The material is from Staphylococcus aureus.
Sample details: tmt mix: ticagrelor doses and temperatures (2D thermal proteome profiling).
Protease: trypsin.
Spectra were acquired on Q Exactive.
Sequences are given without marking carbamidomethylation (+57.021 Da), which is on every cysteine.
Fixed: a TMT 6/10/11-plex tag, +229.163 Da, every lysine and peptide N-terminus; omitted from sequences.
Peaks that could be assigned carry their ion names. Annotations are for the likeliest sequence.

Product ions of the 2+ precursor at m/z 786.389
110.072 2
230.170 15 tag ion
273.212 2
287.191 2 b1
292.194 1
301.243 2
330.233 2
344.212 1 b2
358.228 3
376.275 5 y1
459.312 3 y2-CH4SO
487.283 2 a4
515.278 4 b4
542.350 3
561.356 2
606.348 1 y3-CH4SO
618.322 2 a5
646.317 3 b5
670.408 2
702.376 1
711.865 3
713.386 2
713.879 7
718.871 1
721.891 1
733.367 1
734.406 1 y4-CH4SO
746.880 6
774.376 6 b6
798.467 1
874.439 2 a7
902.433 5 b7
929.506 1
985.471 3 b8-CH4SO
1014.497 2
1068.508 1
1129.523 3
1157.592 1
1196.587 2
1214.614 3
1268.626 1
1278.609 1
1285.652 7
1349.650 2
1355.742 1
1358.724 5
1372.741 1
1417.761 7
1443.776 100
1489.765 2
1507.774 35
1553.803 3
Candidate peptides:
1. GGGNMQQM[Oxidation]M[Oxidation]K 0.90
PTMs: oxidation on M8 and oxidation on M9 | Chemical formula: C57[13C]8H112N16[15N]2O20S3 | Theoretical neutral mass: 1570.7672 Da | Bonds covered: 7 of 9 | Source protein: Nucleoid-associated protein SAV0479 (SAV0479, P67262) | Species: Staphylococcus aureus | Precursor neutral mass: 1570.763 Da